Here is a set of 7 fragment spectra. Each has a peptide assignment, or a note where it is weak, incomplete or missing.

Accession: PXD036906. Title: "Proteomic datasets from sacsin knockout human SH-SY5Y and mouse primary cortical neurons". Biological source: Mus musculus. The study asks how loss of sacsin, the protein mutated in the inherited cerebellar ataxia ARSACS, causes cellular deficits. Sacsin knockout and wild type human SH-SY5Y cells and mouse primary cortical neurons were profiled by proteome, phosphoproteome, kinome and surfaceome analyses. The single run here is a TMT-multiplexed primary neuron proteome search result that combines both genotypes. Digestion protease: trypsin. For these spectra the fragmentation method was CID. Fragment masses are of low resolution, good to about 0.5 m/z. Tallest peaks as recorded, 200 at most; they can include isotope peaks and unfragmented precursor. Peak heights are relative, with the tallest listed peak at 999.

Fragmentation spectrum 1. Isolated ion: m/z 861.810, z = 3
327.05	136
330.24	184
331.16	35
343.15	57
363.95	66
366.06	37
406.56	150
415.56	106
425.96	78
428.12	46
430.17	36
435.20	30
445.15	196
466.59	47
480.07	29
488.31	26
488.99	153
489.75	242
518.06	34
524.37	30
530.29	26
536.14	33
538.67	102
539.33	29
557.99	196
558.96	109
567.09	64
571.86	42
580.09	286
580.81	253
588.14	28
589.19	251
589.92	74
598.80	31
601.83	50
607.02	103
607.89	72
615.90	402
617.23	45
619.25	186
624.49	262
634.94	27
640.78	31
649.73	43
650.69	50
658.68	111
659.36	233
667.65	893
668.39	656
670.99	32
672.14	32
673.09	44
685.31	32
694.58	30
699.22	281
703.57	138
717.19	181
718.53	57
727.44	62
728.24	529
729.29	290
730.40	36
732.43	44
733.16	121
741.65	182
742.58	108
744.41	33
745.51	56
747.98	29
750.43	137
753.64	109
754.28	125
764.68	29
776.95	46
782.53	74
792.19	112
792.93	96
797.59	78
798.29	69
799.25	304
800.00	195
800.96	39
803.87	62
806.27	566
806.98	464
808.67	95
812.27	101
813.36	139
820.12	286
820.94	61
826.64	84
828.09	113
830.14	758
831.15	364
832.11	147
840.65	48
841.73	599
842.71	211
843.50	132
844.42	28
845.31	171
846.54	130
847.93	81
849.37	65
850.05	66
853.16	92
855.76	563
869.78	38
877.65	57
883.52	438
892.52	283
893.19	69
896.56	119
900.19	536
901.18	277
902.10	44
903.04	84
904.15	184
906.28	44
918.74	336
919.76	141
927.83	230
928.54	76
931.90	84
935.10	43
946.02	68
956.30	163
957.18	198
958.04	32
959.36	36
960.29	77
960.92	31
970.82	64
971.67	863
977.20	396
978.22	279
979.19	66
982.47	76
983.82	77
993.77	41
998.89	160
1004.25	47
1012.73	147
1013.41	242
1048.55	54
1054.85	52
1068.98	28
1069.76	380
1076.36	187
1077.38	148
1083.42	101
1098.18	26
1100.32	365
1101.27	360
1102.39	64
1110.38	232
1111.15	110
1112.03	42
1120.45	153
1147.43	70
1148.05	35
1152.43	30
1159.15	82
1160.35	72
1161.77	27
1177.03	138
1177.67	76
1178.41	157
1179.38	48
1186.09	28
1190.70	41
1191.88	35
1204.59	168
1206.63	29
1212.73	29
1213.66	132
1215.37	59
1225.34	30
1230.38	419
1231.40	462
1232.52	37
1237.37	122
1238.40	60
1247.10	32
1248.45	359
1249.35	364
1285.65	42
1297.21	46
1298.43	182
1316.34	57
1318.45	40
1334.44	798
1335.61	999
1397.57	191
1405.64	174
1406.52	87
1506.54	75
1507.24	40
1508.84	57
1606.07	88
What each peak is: -
Likeliest peptide: unassigned

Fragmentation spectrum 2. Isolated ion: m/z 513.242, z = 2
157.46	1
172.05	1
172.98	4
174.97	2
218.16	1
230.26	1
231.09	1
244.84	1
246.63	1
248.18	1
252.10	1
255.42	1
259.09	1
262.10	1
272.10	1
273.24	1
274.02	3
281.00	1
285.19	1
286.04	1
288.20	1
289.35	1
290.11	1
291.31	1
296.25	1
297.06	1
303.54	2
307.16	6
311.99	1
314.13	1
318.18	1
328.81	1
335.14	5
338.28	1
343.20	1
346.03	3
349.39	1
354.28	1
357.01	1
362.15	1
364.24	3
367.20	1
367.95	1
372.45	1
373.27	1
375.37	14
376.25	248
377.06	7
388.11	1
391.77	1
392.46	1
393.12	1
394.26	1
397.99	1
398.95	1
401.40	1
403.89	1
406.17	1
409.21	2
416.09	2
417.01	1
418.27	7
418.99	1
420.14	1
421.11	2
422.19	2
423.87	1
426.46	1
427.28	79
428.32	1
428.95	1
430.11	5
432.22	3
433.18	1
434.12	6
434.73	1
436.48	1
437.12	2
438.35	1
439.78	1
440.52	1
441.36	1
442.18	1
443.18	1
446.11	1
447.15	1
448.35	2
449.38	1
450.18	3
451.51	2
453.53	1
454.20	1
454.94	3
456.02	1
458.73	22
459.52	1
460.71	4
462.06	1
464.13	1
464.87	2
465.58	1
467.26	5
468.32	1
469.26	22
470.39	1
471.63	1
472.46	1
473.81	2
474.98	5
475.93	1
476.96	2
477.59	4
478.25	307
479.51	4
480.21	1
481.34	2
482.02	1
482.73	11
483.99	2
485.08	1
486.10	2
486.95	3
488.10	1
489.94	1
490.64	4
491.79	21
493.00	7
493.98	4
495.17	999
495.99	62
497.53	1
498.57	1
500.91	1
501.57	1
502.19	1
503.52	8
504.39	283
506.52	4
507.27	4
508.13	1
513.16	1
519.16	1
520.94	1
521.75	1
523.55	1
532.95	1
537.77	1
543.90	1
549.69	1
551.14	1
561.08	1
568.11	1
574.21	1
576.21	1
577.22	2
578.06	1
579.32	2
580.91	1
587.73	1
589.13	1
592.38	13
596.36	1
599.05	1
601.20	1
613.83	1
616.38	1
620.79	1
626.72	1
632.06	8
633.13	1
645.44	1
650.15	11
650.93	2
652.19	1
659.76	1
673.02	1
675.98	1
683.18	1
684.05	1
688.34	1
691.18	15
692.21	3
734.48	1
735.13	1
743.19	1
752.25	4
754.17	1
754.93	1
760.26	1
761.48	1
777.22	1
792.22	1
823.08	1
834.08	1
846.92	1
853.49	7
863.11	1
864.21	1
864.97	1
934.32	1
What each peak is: -
Likeliest peptide: no reliable match

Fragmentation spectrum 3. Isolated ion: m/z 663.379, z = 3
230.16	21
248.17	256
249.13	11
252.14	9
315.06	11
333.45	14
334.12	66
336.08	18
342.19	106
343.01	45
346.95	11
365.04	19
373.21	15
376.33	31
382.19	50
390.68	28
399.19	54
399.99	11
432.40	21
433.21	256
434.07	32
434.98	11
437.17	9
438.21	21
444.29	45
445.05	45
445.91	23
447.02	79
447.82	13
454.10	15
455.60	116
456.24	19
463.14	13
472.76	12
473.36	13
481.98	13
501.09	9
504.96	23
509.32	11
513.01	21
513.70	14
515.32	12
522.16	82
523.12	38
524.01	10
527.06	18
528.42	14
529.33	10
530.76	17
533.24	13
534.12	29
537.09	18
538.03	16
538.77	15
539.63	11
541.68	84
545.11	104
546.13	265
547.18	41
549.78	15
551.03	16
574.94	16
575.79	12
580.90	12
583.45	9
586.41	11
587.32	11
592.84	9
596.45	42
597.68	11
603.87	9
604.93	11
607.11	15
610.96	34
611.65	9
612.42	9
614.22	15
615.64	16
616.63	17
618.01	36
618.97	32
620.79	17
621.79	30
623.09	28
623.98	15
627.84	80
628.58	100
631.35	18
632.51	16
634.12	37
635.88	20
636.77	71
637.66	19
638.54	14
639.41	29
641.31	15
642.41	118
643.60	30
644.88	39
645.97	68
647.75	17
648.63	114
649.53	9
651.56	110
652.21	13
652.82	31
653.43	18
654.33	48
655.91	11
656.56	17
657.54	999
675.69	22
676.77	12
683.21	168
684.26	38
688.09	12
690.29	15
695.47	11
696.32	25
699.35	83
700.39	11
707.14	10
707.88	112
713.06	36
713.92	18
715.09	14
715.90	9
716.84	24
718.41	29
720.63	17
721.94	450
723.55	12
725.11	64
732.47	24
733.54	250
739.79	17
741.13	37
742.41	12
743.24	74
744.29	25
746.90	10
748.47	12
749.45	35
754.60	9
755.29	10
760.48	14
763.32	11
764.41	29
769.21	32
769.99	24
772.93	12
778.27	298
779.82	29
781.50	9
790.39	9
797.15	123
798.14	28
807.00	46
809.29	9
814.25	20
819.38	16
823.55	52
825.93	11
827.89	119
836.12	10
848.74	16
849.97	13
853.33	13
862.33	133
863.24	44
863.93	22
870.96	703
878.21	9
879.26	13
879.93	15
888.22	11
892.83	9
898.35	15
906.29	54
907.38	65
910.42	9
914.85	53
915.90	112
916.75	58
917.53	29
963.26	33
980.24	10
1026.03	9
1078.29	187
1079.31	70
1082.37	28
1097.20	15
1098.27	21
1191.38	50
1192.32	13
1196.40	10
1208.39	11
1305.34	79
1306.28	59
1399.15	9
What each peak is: -
Likeliest peptide: no peptide assigned

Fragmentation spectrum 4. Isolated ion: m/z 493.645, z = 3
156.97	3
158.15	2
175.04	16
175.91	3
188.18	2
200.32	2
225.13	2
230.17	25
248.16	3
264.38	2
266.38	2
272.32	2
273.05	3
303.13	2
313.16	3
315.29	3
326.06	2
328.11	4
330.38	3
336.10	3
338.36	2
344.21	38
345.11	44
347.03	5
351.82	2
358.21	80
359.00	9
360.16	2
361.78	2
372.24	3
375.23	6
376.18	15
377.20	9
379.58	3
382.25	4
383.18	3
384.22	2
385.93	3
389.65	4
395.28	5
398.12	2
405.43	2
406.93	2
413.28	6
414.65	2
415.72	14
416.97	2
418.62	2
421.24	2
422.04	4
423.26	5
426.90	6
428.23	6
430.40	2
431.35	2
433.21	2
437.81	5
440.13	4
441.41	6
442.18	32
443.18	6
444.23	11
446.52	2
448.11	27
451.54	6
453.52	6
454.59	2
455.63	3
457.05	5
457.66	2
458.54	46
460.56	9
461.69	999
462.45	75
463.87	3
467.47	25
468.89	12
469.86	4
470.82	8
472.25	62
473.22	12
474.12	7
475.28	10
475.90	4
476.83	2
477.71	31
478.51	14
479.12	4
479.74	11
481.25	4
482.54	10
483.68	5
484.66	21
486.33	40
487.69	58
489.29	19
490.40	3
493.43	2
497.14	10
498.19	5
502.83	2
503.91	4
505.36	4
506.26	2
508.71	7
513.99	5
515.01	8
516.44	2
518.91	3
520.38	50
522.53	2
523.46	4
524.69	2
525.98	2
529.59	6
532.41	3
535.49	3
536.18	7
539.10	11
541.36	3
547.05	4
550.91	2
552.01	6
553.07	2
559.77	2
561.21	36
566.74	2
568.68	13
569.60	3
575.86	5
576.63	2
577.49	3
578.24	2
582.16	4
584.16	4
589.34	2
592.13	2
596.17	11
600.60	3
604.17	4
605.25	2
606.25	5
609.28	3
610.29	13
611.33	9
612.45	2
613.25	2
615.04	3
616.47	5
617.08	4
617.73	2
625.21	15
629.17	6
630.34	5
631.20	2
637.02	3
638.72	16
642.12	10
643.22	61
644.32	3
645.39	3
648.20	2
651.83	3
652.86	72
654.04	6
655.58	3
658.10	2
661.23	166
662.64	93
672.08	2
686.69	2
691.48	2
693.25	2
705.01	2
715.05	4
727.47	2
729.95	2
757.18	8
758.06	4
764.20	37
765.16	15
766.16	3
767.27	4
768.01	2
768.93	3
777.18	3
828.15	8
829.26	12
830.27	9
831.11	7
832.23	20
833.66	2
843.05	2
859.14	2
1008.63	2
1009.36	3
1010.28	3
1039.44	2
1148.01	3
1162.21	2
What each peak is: y9^2 at 561.21, b1 at 358.21, b4^2 at 442.18, b6^2 at 520.38, b9^2 at 652.86, prec-H2O^3 at 487.69
Likeliest peptide: [+229.1629]-QK[+229.1629]PAVGPPAR, probability 85%
Modifications: a TMT 6/10/11-plex tag on the N-terminus and a TMT 6/10/11-plex tag on K2
Chemical formula: C61[13C]8H117N17[15N]2O16
Calculated monoisotopic mass: 1477.9135 Da
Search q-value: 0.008
Organism: Mus musculus

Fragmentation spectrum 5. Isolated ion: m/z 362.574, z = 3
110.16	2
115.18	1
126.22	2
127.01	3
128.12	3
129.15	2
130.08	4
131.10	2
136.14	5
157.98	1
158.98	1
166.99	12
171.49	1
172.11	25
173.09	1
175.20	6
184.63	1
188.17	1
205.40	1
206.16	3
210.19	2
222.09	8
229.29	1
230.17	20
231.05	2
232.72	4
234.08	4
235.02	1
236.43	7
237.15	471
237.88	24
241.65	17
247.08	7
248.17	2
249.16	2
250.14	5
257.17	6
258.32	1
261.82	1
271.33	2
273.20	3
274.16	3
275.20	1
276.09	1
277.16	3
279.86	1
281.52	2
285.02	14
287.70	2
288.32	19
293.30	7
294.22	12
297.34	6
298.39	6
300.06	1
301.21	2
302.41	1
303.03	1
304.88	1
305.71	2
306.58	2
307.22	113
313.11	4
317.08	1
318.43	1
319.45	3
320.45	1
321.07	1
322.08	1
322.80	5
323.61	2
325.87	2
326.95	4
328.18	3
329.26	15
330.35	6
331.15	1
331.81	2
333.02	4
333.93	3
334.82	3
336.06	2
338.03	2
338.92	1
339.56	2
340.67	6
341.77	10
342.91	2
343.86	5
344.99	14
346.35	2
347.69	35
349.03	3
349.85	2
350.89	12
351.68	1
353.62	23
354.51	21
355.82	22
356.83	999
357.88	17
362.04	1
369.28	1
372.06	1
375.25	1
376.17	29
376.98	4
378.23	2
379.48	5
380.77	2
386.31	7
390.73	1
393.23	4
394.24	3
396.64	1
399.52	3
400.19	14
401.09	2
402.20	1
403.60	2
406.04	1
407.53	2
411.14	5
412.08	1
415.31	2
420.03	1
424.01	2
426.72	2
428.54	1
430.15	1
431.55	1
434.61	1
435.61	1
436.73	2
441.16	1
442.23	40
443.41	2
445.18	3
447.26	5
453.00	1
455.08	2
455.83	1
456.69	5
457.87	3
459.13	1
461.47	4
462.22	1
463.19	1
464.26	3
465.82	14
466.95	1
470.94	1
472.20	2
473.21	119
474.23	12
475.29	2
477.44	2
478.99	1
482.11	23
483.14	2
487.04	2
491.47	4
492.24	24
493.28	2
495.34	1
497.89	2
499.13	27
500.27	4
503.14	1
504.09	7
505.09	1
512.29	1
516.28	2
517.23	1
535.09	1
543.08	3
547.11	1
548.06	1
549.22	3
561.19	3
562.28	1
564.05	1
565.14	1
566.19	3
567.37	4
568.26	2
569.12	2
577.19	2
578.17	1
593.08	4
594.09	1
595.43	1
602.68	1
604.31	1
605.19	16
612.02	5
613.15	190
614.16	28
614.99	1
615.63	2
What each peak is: -
Likeliest peptide: no reliable match

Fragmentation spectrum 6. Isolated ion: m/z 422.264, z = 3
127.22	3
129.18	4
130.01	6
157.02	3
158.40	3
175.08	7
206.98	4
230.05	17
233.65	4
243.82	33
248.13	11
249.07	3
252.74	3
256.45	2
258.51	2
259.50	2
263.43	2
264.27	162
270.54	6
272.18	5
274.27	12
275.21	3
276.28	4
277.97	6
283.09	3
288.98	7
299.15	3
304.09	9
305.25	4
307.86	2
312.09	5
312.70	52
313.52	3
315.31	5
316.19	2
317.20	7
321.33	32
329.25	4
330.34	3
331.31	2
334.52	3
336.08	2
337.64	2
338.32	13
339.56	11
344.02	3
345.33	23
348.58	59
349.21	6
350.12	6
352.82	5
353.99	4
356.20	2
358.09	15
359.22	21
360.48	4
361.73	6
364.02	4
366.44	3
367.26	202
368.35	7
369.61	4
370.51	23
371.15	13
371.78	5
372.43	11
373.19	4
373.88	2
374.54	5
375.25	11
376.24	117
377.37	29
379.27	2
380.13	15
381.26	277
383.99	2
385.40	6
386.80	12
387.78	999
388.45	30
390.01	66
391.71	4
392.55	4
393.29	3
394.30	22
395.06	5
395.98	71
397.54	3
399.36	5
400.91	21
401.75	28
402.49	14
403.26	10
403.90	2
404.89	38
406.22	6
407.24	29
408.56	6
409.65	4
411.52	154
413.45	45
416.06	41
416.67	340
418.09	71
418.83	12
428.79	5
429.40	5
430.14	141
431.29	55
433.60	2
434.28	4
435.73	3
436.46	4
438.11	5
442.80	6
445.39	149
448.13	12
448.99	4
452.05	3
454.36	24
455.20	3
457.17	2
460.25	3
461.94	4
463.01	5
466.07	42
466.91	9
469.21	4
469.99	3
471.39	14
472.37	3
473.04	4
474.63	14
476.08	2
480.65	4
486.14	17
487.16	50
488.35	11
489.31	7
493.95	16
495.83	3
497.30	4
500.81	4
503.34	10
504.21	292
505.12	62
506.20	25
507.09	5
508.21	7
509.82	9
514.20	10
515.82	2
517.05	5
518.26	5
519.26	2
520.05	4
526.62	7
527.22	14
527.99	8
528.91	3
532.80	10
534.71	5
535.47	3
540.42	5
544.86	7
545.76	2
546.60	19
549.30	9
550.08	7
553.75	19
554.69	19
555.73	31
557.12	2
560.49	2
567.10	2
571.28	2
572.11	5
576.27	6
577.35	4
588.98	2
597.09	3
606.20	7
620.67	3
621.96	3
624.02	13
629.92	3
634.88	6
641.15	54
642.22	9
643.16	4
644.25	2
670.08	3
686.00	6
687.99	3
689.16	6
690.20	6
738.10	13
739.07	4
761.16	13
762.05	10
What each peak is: -
Likeliest peptide: no confident match

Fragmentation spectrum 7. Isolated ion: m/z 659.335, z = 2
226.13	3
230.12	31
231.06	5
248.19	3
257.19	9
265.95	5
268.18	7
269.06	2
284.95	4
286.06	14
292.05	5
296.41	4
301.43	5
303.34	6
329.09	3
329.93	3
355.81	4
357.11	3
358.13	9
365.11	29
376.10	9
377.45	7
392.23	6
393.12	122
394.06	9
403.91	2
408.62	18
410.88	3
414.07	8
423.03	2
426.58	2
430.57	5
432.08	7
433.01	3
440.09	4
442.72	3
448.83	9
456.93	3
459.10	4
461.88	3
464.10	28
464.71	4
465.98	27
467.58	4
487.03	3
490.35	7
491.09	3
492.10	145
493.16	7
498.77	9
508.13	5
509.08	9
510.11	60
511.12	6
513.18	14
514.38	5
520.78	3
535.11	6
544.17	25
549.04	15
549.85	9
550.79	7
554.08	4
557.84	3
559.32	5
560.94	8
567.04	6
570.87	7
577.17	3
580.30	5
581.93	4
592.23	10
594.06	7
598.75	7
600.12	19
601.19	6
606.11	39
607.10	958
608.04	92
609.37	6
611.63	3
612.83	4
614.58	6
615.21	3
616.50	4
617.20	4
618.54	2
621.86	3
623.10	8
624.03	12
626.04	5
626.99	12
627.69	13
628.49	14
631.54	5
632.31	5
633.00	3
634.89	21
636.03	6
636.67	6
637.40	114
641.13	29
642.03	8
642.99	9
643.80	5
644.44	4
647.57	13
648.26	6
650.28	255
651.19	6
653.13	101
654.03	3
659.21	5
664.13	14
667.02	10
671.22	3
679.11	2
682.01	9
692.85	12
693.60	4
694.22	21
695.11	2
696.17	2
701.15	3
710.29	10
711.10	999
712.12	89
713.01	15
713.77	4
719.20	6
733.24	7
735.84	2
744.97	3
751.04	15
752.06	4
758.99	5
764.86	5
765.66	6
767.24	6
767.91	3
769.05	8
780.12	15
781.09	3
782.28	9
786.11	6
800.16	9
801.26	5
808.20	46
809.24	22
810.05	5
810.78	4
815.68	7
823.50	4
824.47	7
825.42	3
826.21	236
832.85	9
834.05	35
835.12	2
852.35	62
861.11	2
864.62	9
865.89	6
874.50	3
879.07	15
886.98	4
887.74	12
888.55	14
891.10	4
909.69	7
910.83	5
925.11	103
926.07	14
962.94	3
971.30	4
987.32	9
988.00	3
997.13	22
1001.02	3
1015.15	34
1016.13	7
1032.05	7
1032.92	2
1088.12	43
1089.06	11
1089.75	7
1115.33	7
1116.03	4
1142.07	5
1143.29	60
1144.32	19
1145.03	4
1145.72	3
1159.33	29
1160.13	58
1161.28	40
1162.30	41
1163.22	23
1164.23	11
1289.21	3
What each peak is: -
Likeliest peptide: not identified